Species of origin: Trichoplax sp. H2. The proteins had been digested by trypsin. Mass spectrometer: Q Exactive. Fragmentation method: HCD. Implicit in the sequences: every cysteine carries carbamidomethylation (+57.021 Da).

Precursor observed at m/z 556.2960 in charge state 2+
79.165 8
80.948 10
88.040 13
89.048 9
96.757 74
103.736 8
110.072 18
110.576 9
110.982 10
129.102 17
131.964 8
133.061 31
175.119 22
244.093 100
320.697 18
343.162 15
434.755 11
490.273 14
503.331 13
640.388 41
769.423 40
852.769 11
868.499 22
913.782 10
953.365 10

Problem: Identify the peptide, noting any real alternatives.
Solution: DQVEHLSKR
Confidence: firm

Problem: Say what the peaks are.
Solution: 88.040 a(1)+, 110.072 imm H, 175.119 y(1)+, 244.093 b(2)+, 320.697 y(5)++, 343.162 b(3)+, 434.755 y(7)++, 490.273 y(8)-NH3++, 503.331 y(4)+, 640.388 y(5)+, 868.499 y(7)+